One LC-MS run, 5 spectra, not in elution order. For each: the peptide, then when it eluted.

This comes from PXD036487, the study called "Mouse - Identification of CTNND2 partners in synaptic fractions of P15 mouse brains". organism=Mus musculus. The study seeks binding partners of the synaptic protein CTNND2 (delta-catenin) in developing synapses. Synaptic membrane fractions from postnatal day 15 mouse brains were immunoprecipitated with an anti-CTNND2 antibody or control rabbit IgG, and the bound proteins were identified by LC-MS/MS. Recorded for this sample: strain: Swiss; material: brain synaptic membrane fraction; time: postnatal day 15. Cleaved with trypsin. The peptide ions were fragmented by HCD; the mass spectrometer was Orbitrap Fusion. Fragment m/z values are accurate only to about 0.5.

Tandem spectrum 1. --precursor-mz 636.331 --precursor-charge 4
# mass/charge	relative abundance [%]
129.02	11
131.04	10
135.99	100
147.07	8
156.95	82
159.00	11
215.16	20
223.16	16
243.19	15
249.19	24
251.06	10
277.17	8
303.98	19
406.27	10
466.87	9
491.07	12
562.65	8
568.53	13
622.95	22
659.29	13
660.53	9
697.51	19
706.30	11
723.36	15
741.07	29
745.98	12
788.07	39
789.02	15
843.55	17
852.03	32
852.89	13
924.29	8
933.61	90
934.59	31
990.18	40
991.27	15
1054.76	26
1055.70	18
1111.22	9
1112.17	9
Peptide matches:
- ASYLEIYQEEIRDLLSKDQTK [confident, 99%]
Ions assigned:
- y1-18, 129.02
- a2, 131.04
- Y immonium, 135.99
- y1, 147.07
- b2, 159.00
- y8(2+), 466.87
- y4, 491.07
- y14(3+), 568.53
- y15(3+), 622.95
- b6-18 or y11(2+), 659.29
- y6, 706.30
- y12(2+) or b18(3+), 723.36
- y18(3+), 741.07
- y13(2+), 788.07
- y14(2+), 852.03
- y15-18(2+), 924.29
- y15(2+), 933.61
- y16(2+), 990.18
- y17(2+), 1054.76
- y18(2+), 1111.22
Retention time: 90.5 min

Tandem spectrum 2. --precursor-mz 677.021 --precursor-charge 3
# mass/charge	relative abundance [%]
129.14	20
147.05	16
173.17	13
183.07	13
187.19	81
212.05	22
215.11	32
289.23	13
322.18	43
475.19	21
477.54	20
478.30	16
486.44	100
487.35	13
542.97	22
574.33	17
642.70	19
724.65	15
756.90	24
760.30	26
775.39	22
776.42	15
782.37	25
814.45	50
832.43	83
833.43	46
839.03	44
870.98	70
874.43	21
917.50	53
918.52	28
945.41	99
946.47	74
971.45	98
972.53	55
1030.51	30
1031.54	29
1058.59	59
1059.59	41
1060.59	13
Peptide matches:
- RVWFADGILPNGEVADAAK [confident, 99%]
Ions assigned:
- y1, 147.05
- y3, 289.23
- y5, 475.19
- y10(2+), 486.44
- y11(2+), 542.97
- y6, 574.33
- y8, 760.30
- b6, 775.39
- b7, 832.43
- b7+i, 833.43
- b16(2+), 870.98
- y9, 874.43
- a8, 917.50
- b8, 945.41
- b8+i, 946.47
- y10, 971.45
- y10+i, 972.53
- b9, 1058.59
- b9+i, 1059.59
Retention time: 71.5 min

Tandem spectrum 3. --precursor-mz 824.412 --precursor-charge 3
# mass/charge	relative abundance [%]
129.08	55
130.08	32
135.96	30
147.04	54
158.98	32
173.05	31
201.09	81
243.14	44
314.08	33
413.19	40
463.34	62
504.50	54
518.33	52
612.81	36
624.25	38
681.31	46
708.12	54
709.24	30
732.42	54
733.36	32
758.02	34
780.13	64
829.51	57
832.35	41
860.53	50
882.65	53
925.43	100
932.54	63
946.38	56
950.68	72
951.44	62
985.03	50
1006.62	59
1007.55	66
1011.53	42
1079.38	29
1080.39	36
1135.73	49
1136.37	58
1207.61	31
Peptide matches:
- AELEQHLEQEQEFQVNKLMK [confident, 99%]
Ions assigned:
- y1-18, 129.08
- y1, 147.04
- a2, 173.05
- b2, 201.09
- b3, 314.08
- y8(2+), 504.50
- y6, 732.42
- y6+i, 733.36
- y18(3+), 758.02
- y7, 860.53
- y14(2+), 882.65
- y8, 1007.55
- y17(2+), 1079.38
- y18(2+), 1136.37
- b10, 1207.61
Retention time: 55.2 min

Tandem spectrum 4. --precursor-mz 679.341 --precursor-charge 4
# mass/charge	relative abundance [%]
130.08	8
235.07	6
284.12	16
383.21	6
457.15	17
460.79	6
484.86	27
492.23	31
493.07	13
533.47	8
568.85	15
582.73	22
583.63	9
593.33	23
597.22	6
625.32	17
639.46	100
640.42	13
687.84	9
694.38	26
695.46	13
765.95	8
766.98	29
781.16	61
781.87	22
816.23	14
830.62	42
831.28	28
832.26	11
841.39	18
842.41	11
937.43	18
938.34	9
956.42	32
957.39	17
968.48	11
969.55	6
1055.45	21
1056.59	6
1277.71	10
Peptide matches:
- RQGDPNYHPVLPWVVDFTTPYGR [confident, 99%]
Ions assigned:
- b4, 457.15
- b8(2+), 484.86
- y4, 492.23
- y4+i, 493.07
- b9(2+), 533.47
- b10(2+), 582.73
- y5, 593.33
- b16(3+), 625.32
- b11(2+), 639.46
- b12(2+), 687.84
- y6, 694.38
- y6+i, 695.46
- y13-18(2+), 766.98
- b13(2+), 781.16
- b14(2+), 830.62
- b7, 831.28
- b7+i, 832.26
- y7, 841.39
- y7+i, 842.41
- b16(2+), 937.43
- y8, 956.42
- y8+i, 957.39
- b8, 968.48
- b8+i, 969.55
- y9, 1055.45
- y9+i, 1056.59
- b11, 1277.71
Retention time: 82.6 min

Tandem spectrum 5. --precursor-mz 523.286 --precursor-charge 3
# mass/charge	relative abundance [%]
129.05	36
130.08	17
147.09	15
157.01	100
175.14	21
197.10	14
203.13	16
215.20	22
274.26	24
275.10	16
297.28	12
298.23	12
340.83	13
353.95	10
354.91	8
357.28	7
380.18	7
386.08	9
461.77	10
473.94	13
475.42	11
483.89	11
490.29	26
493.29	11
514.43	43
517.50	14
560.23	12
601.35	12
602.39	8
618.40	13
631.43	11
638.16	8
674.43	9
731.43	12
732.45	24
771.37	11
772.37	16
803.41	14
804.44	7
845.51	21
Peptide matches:
- HLKEISELQSQQK [confident, 99%]
Ions assigned:
- y1-18, 129.05
- y1, 147.09
- y6-18(2+), 357.28
- y4, 490.29
- prec-18(3+), 517.50
- y5-17, 601.35
- y5, 618.40
- y6, 731.43
Retention time: 17.6 min